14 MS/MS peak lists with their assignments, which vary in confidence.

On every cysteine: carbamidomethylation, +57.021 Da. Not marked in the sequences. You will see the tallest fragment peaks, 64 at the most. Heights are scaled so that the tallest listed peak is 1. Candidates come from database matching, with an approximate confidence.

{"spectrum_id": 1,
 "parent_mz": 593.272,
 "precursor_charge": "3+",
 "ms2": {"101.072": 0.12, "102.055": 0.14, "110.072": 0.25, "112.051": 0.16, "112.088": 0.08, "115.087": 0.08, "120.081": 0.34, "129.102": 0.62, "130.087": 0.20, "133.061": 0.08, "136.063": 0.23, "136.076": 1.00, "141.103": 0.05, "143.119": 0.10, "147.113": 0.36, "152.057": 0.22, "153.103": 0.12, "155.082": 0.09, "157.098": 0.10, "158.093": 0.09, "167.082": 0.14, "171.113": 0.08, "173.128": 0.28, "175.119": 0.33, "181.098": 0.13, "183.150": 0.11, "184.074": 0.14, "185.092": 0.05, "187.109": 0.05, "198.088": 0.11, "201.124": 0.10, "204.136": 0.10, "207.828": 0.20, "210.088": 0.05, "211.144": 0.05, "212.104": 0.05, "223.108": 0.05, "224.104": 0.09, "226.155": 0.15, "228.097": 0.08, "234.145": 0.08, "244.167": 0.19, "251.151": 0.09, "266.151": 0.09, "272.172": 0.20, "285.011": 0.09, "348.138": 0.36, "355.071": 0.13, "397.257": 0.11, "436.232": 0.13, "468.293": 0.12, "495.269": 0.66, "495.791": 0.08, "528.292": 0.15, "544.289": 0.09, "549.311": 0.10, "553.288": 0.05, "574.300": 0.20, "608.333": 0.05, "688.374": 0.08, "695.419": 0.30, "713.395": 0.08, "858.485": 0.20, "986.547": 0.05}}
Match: SGTSYGAGS[+79.9663]AYGGIAHLK picked at isotope +1 (low) / SGTS[+79.9663]YGAGSAYGGIAHLK picked at isotope +1 (very low) / S[+79.9663]GTSYGAGSAYGGIAHLK picked at isotope +1 (very low) / SGT[+79.9663]SYGAGSAYGGIAHLK picked at isotope +1 (very low)
The peaks do not settle the modification site.
Source protein: MHD domain-containing protein (NCU04427, Q7RZ47) | Position in protein: 574-591 | Taxon: Neurospora crassa | Measured neutral mass: 1776.794 Da (M+1 peak)
What each peak is for the leading candidate:
110.072  imm(H)
129.102  y1-18
130.087  y1-17
136.076  imm(Y)
147.113  y1
228.097  b3-18
397.257  y3
468.293  y4
695.419  y7
858.485  y8

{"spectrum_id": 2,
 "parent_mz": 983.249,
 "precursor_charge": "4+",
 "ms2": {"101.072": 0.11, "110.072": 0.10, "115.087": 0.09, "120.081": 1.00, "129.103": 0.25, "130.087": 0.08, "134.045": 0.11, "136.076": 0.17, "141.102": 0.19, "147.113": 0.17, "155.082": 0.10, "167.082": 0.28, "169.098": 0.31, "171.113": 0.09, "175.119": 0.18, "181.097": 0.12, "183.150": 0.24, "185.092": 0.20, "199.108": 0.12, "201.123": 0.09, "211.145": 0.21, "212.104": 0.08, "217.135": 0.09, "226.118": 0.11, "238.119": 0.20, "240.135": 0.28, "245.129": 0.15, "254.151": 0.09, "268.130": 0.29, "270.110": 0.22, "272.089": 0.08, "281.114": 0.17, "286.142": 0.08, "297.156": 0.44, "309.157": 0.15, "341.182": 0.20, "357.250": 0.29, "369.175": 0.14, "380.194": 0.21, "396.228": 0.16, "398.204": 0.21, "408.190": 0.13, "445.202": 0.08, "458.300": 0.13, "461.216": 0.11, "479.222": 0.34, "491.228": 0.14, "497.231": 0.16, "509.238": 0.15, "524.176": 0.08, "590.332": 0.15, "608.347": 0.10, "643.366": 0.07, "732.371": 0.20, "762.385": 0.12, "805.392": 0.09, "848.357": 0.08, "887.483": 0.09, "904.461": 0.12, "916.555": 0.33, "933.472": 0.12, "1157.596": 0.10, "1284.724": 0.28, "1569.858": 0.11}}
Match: TSS[+79.9663]PAAPGVPFYTPAQVPAAGTPLPSTPGDVPTLFTPLK picked at isotope +2 (very low) / TS[+79.9663]SPAAPGVPFYTPAQVPAAGTPLPSTPGDVPTLFTPLK picked at isotope +2 (very low) / TSS[+79.9663]PAAPGVPFYTPAQ[+0.9840]VPAAGTPLPSTPGDVPTLFTPLK picked at isotope +1 (very low) / T[+79.9663]SSPAAPGVPFYTPAQVPAAGTPLPSTPGDVPTLFTPLK picked at isotope +2 (very low)
Measured neutral mass: 3928.967 Da (M+2 peak)
What each peak is for the leading candidate:
101.072  imm(Q)
120.081  imm(F)
129.103  y1-18
130.087  y1-17
136.076  imm(Y)
147.113  y1
226.118  int APG
240.135  int PAA
254.151  int PGV
268.130  int PST-18
270.110  int PGD
286.142  int PST
297.156  int PAQ
357.250  y3
369.175  int PGDV
396.228  int PAQV
398.204  int TPAQ
408.190  int PFY
458.300  y4
509.238  int PFYT
524.176  b5
848.357  b9
916.555  y8
1284.724  y12
1569.858  y15

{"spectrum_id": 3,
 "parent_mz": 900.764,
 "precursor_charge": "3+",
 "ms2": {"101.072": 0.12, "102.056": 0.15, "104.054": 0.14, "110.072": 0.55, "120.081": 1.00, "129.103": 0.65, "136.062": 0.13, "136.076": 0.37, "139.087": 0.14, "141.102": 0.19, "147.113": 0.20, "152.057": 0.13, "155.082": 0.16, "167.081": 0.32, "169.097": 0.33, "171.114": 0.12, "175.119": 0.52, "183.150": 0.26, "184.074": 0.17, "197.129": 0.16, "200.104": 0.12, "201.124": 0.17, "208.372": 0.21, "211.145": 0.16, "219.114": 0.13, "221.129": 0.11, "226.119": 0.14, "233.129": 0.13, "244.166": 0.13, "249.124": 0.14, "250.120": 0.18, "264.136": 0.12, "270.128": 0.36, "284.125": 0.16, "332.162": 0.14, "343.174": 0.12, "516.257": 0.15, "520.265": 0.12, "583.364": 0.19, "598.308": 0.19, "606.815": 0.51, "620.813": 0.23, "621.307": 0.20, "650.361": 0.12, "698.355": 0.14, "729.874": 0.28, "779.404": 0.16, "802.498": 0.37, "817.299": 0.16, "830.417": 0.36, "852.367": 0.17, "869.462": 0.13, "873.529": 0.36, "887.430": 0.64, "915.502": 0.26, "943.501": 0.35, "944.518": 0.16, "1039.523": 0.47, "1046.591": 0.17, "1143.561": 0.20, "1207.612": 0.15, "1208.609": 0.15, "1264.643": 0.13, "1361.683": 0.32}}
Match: RPFDISNLMS[+79.9663]PPGPAPYETFNLR picked at isotope +1 (high)
Explained intensity: 40% | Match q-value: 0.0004 | Source protein: SWIRM domain-containing protein FUN19 (NCU01862, Q7SHE4) | Position in protein: 34-56 | Taxon: Neurospora crassa | Measured neutral mass: 2699.270 Da (M+1 peak)
What each peak is:
102.056  imm(E)
104.054  imm(M)
120.081  imm(F)
136.076  imm(Y)
175.119  y1
226.119  int GPA
250.120  b4-17^2+
332.162  int APY
516.257  b4
520.265  y8^2+
620.813  b11-98^2+
650.361  y5
729.874  y13^2+
779.404  y6
830.417  b7
915.502  a8
943.501  b8
1039.523  y8
1143.561  b10-98
1207.612  y10
1208.609  y10 iso1
1264.643  y11
1361.683  y12

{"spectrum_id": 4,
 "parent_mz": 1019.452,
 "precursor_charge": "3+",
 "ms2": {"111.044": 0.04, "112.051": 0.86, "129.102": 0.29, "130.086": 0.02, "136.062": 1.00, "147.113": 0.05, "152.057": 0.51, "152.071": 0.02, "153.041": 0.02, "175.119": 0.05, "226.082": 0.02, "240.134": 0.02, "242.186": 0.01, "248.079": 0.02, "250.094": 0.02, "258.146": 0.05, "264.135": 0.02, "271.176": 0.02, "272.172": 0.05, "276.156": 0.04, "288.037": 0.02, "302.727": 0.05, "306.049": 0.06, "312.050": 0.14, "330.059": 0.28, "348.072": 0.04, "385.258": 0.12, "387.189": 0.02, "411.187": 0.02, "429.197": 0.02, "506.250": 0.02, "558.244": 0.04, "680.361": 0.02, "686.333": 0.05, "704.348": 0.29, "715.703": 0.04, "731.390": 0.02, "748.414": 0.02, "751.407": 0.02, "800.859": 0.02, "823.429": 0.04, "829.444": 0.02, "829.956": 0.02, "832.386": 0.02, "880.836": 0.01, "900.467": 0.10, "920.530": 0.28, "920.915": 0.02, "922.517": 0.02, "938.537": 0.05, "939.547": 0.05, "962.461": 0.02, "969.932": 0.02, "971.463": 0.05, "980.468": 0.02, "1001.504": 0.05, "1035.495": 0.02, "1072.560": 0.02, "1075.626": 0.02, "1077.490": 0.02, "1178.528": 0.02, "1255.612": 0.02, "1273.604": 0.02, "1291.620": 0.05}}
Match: KAASTNGSDSSATLKAS[+79.9663]TES[+79.9663]TPVPTTEEK picked at isotope +1 (very low) / KAASTNGSDSSATLKASTES[+79.9663]T[+79.9663]PVPTTEEK picked at isotope +1 (very low) / KAASTNGSDSSATLKAST[+79.9663]ES[+79.9663]TPVPTTEEK picked at isotope +1 (very low) / KAASTNGSDSSATLKAS[+79.9663]TEST[+79.9663]PVPTTEEK picked at isotope +1 (very low)
The peaks do not settle the modification site.
Measured neutral mass: 3055.334 Da (M+1 peak)
What each peak is for the leading candidate:
129.102  y1-18
130.086  y1-17
147.113  y1
258.146  y2-18
271.176  b3
276.156  y2
387.189  y3-18
506.250  y4
686.333  y6-18
704.348  y6
832.386  b9
900.467  y8
1001.504  y9
1077.490  b12
1178.528  b13
1273.604  b14-18
1291.620  b14

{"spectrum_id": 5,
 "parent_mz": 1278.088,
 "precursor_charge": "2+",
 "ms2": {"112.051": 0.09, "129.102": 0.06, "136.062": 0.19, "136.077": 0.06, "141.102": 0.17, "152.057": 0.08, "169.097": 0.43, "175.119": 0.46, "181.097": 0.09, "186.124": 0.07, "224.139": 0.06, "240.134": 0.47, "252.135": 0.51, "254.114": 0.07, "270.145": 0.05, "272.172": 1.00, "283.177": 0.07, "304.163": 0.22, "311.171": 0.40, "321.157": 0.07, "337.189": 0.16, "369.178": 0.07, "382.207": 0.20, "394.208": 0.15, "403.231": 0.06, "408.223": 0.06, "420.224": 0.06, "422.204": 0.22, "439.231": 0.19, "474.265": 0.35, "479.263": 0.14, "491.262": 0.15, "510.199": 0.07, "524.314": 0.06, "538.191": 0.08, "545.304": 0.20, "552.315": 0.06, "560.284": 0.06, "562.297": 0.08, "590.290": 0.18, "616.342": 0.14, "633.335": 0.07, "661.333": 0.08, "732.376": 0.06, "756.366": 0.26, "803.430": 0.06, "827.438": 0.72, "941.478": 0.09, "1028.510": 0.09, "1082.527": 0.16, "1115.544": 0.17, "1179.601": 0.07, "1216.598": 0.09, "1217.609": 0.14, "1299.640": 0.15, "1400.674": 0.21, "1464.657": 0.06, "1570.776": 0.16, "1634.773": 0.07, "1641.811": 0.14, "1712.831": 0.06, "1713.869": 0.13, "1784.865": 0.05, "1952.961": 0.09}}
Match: TST[+79.9663]PAPAAAAGLTM[+15.9949]TSSNPNAAAVER picked at isotope +2 (low) / T[+79.9663]STPAPAAAAGLTM[+15.9949]TSSNPNAAAVER picked at isotope +2 (very low) / TS[+79.9663]TPAPAAAAGLTM[+15.9949]TSSNPNAAAVER picked at isotope +2 (very low)
The peaks do not settle the modification site.
Source protein: 3-hydroxy-3-methylglutaryl coenzyme A reductase (NCU00712, Q7SET4) | Position in protein: 1145-1170 | Taxon: Neurospora crassa | Measured neutral mass: 2554.161 Da (M+2 peak)
What each peak is for the leading candidate:
175.119  y1
240.134  int APA
304.163  y2
311.171  int APAA
337.189  int PAPA
369.178  b4-98
382.207  int PAAAA
403.231  y3
408.223  int PAPAA
439.231  int PAAAAG
474.265  y4
479.263  int PAPAAA
510.199  a5
538.191  b5
545.304  y5
616.342  y6
827.438  y8
941.478  y9
1028.510  y10
1115.544  y11
1216.598  y12
1217.609  y12 iso1
1400.674  y14-64
1464.657  y14
1570.776  y16-64
1634.773  y16
1641.811  y17-64

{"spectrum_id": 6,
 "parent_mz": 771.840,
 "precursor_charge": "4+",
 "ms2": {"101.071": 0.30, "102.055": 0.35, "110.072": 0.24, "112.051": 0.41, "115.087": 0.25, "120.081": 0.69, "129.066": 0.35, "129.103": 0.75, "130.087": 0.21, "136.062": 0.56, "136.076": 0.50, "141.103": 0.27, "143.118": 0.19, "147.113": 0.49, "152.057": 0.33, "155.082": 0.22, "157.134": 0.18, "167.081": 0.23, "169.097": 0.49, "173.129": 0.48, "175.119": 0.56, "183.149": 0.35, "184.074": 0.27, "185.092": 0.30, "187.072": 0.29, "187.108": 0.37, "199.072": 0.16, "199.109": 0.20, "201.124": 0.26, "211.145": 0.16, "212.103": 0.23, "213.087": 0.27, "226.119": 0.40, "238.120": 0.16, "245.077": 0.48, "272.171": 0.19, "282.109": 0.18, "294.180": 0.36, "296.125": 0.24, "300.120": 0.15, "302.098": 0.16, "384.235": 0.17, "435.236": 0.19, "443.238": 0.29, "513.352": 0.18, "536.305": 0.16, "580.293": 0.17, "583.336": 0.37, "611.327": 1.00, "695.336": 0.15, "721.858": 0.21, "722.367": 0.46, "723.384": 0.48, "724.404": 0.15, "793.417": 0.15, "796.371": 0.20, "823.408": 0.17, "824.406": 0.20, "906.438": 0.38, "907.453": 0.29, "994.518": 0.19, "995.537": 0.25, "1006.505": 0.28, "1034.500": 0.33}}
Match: AGEDEDTTVPDDASIRSHT[+79.9663]PLTDSTASSK picked at isotope +1 (very low) / AGEDEDTTVPDDAS[+79.9663]IRSHTPLTDSTASSK picked at isotope +1 (very low) / AGEDEDTTVPDDASIRS[+79.9663]HTPLTDSTASSK picked at isotope +1 (very low)
The peaks do not settle the modification site.
Measured neutral mass: 3083.331 Da (M+1 peak)
What each peak is for the leading candidate:
101.071  a2
102.055  imm(E)
110.072  imm(H)
129.066  b2
129.103  y1-18
130.087  y1-17
147.113  y1
580.293  y6
796.371  y8
1006.505  y10
1034.500  y20-98^2+

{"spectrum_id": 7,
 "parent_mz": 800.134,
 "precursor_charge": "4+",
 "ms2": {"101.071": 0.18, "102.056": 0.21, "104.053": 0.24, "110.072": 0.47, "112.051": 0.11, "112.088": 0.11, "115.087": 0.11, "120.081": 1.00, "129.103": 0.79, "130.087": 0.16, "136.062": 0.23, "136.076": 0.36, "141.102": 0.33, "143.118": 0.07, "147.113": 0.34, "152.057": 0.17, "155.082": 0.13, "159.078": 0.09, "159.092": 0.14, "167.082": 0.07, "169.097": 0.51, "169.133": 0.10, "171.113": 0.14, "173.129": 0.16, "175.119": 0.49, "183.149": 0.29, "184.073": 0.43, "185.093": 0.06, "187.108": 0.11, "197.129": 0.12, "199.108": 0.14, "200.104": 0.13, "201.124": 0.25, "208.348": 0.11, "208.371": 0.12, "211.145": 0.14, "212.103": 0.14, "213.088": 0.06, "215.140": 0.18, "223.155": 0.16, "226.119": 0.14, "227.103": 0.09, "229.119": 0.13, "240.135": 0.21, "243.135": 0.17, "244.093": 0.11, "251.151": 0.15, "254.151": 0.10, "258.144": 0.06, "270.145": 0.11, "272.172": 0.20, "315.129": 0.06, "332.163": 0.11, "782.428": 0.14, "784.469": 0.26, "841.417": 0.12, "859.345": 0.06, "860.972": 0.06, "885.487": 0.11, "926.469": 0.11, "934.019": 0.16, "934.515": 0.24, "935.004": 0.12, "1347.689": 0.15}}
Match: AQDAGDVSDMLEPATS[+79.9663]GPSVLRLTDTDKVK picked at isotope +1 (very low) / AQDAGDVSDMLEPAT[+79.9663]SGPSVLRLTDTDKVK picked at isotope +1 (very low) / AQDAGDVSDMLEPATSGPS[+79.9663]VLRLTDTDKVK picked at isotope +1 (very low) / AQDAGDVSDMLEPATSGPSVLRLTDT[+79.9663]DKVK picked at isotope +1 (very low)
The peaks do not settle the modification site.
Measured neutral mass: 3196.507 Da (M+1 peak)
What each peak is for the leading candidate:
101.071  imm(Q)
102.056  imm(E)
104.053  imm(M)
112.088  imm(R-17)
129.103  y1-18
130.087  y1-17
147.113  y1
200.104  b2
315.129  b3
859.345  b9
885.487  y17-98^2+
934.019  y18-98^2+
934.515  y18-98^2+ iso1

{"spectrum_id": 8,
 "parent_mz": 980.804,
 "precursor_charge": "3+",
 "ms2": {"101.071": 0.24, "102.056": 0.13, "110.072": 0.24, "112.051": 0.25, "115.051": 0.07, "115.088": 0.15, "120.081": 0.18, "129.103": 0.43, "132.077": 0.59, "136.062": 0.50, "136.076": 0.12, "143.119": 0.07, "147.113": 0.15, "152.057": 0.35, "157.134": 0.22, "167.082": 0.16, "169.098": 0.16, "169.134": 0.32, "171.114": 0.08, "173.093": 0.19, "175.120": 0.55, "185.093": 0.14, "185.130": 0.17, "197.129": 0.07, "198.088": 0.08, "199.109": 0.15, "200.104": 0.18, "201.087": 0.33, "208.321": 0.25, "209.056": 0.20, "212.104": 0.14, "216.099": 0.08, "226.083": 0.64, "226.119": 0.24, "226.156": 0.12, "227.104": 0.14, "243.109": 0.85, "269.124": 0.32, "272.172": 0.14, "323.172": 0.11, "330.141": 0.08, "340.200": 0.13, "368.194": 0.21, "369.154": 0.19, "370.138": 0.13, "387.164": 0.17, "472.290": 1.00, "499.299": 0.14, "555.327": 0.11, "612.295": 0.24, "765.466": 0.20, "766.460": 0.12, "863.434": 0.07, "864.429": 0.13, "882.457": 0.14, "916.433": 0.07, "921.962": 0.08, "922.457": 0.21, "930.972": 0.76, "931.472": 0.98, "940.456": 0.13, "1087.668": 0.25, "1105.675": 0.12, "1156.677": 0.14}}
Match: NQSGISSSATEGPVGSKS[+79.9663]PPKPLT[+79.9663]PSIR picked at isotope +1 (medium)
Measured neutral mass: 2939.390 Da (M+1 peak)
What each peak is:
101.071  imm(Q)
102.056  imm(E)
175.120  y1
226.083  b2-17
243.109  b2
330.141  b3
369.154  b4-18
370.138  b4-17
387.164  b4
472.290  y4
555.327  y5-98
765.466  y7-98
863.434  y7
1087.668  y10-98

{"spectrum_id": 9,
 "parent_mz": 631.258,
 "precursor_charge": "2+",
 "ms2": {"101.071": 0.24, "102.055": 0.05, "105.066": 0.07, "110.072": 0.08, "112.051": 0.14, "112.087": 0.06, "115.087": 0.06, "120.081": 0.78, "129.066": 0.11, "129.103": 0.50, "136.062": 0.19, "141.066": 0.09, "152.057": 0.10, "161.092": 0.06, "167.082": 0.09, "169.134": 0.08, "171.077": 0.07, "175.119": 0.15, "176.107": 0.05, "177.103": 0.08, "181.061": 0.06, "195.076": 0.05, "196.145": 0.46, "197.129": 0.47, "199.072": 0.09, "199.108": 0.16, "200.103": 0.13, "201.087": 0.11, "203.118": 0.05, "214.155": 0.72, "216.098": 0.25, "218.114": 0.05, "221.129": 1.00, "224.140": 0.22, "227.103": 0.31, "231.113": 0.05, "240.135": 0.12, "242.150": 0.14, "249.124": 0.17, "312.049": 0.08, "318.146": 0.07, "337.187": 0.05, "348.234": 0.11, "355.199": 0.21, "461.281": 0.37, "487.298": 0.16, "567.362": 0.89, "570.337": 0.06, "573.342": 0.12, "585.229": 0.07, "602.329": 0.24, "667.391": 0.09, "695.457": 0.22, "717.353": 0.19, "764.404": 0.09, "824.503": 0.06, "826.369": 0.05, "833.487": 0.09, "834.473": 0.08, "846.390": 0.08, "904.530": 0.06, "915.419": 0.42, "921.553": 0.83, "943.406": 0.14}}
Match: TFS[+79.9663]EDDRIQA (high)
Explained intensity: 30% | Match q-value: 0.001 | Source protein: Zuotin (NCU03009, Q1K934) | Position in protein: 57-66 | Taxon: Neurospora crassa | Measured neutral mass: 1260.501 Da
What each peak is:
101.071  imm(Q)
102.055  imm(E)
112.087  imm(R-17)
120.081  imm(F)
200.103  y2-18
201.087  y2-17
218.114  y2
221.129  a2
231.113  b2-18
249.124  b2
318.146  b3-98
487.298  y4
602.329  y5
717.353  y6
846.390  y7
915.419  y8-98

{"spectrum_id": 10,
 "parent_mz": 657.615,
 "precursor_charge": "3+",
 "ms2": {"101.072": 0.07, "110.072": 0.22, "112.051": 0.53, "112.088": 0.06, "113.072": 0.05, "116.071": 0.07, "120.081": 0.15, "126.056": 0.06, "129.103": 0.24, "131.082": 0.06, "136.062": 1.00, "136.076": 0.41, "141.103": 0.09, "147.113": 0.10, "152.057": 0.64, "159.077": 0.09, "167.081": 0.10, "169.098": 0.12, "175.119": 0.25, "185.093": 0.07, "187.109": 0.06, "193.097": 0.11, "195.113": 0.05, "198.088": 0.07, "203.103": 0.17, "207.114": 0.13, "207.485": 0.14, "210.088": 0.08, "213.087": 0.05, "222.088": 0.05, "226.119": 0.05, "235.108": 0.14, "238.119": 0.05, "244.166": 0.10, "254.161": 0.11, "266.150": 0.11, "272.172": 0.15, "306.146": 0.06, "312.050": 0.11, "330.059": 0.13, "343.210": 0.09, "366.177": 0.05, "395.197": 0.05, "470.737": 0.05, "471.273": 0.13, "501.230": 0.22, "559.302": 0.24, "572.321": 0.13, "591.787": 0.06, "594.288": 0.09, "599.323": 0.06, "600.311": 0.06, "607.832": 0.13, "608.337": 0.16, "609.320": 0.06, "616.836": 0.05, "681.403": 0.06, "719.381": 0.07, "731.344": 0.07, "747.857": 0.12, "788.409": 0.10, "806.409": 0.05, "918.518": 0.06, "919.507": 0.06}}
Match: GTGYGS[+79.9663]SVNLSHHSASSSR (very low) / GTGYGSS[+79.9663]VNLSHHSASSSR (very low) / GTGYGSSVNLS[+79.9663]HHSASSSR (very low)
The peaks do not settle the modification site.
Measured neutral mass: 1969.823 Da
What each peak is for the leading candidate:
110.072  imm(H)
112.088  imm(R-17)
131.082  a2
136.076  imm(Y)
159.077  b2
175.119  y1
198.088  b3-18
366.177  y7^2+
591.787  y11^2+
594.288  y6
731.344  y7
747.857  y15-98^2+

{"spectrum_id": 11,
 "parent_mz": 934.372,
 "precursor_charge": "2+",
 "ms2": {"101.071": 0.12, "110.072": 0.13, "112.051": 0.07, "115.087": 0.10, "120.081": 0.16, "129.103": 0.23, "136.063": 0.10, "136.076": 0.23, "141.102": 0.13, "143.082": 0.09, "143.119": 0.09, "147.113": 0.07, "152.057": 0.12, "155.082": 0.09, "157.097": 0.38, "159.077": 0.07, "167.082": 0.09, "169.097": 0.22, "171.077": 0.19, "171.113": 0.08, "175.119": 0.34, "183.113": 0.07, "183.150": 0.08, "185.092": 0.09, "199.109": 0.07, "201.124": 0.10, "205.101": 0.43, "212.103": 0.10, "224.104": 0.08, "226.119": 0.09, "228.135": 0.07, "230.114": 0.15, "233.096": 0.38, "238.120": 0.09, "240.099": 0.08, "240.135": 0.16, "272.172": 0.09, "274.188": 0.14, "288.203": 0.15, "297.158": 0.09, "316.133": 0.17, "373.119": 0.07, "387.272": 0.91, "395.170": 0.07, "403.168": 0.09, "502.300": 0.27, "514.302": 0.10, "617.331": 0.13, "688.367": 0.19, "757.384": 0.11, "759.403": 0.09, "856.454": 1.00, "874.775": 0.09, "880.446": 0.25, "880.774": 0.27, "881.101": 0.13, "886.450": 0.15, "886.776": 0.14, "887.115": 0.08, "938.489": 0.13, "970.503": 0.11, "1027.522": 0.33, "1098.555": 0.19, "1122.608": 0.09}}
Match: TMT[+79.9663]SS[+79.9663]TAGNPAADDLRV picked at isotope +1 (very low) / TMT[+79.9663]SST[+79.9663]AGNPAADDLRV picked at isotope +1 (very low) / TMTS[+79.9663]S[+79.9663]TAGNPAADDLRV picked at isotope +1 (very low) / TMTS[+79.9663]ST[+79.9663]AGNPAADDLRV picked at isotope +1 (very low)
The peaks do not settle the modification site.
Measured neutral mass: 1866.729 Da (M+1 peak)
What each peak is for the leading candidate:
115.087  int AA-28
141.102  int PA-28
143.082  int AA
169.097  int PA
205.101  a2
212.103  int NP
230.114  int TAG
233.096  b2
240.135  int PAA
274.188  y2
316.133  b3-98
387.272  y3
403.168  b4-98
502.300  y4
617.331  y5
688.367  y6
759.403  y7
856.454  y8
970.503  y9
1027.522  y10
1098.555  y11

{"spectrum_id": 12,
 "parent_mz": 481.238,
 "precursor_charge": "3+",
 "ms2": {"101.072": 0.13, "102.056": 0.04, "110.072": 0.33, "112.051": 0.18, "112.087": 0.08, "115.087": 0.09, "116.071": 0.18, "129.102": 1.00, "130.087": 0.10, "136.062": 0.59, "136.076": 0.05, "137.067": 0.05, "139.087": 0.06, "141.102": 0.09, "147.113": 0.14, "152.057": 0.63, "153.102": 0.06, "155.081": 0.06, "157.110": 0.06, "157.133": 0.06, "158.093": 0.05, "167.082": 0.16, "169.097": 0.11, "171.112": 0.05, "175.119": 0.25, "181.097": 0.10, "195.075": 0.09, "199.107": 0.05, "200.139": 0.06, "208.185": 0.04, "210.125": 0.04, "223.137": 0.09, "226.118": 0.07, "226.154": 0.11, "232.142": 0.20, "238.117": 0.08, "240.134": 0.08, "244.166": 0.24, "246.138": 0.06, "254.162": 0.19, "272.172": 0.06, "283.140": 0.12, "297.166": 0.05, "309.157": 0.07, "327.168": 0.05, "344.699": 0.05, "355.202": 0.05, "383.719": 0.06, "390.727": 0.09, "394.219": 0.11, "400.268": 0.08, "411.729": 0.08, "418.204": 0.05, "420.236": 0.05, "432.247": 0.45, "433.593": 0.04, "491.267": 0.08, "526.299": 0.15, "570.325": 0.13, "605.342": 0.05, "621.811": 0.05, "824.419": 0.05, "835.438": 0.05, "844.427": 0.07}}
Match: RPAS[+79.9663]PPTQPGQPK picked at isotope +1 (medium)
Measured neutral mass: 1440.692 Da (M+1 peak)
What each peak is:
101.072  imm(Q)
112.087  imm(R-17)
129.102  y1-18
130.087  y1-17
147.113  y1
226.154  y2-18
244.166  y2
246.138  b5-98^2+
254.162  b2
355.202  y3-17
394.219  b4-98
491.267  b5-98
526.299  y5
835.438  y8-17

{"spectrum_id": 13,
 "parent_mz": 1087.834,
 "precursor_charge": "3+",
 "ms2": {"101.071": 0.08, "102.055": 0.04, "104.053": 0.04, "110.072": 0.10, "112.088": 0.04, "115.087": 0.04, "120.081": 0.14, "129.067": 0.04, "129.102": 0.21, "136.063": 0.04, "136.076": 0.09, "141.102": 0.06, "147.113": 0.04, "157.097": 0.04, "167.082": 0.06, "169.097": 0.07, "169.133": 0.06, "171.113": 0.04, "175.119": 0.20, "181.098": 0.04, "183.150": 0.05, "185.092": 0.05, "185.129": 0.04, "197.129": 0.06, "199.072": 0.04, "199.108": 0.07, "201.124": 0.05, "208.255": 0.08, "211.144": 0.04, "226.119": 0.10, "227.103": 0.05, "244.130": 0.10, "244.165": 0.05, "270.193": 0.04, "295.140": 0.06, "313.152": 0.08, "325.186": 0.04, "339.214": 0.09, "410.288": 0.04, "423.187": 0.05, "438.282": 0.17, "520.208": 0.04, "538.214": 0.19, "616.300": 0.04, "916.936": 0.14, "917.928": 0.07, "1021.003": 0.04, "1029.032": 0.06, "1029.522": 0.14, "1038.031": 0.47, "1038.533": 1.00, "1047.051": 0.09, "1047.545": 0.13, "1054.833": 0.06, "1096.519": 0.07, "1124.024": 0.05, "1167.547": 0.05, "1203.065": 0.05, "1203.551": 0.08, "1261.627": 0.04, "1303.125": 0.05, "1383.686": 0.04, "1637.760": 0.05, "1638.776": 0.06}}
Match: KDS[+79.9663]LMSLASPTTDGRPPFMTQGSASPETNR picked at isotope +2 (fairly high)
Explained intensity: 22% | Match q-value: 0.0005 | Source protein: C2H2 finger domain-containing protein (NCU05242, V5IQQ6) | Position in protein: 162-191 | Taxon: Neurospora crassa | Measured neutral mass: 3260.480 Da (M+2 peak)
What each peak is:
101.071  imm(Q)
102.055  imm(E)
104.053  imm(M)
112.088  imm(R-17)
120.081  imm(F)
175.119  y1
226.119  b2-18
227.103  b2-17
244.130  b2
313.152  b3-98
916.936  y17^2+
917.928  b17^2+
1124.024  y21^2+
1167.547  y22^2+
1203.065  y23^2+
1303.125  y25^2+

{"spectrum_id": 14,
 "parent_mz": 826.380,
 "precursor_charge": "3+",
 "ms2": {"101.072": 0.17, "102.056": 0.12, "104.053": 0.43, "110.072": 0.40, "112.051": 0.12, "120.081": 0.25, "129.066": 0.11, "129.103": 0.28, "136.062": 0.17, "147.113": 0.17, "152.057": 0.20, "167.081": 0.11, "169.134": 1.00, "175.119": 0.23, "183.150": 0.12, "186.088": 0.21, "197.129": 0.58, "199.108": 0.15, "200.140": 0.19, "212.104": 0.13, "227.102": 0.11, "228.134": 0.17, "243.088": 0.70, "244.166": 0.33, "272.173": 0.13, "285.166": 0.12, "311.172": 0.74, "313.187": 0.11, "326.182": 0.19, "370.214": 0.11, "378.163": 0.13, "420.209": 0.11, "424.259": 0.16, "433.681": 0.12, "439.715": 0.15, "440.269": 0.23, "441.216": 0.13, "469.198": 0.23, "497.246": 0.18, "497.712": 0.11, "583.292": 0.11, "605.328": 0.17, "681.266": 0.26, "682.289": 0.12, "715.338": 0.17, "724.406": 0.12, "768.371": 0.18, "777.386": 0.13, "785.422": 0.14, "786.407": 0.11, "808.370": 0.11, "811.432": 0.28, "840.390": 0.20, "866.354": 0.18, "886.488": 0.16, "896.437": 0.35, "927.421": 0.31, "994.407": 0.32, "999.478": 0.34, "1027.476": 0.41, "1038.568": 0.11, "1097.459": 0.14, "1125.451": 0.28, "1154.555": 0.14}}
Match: RQS[+79.9663]SAAGQAGMPVNLSGTGLTS[+79.9663]PK picked at isotope +2 (low) / RQSS[+79.9663]AAGQAGMPVNLSGTGLTS[+79.9663]PK picked at isotope +2 (very low)
The peaks do not settle the modification site.
Measured neutral mass: 2476.118 Da (M+2 peak)
What each peak is for the leading candidate:
101.072  imm(Q)
104.053  imm(M)
129.103  y1-18
147.113  y1
244.166  y2
285.166  b2
311.172  int PVN
313.187  y3-98
420.209  b9-98^2+
424.259  int PVNL
433.681  b8^2+
441.216  b4-98
469.198  b9^2+
497.712  b10^2+
583.292  b6-98
681.266  b6
768.371  b8-98
840.390  y8
866.354  b8
896.437  b10-98
927.421  y9
994.407  b10
1027.476  b11-98
1097.459  a11
1125.451  b11
1154.555  y11

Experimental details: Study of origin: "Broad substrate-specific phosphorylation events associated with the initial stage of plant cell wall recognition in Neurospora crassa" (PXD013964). organism=Neurospora crassa. The proteins had been digested by trypsin. Spectra from Q Exactive.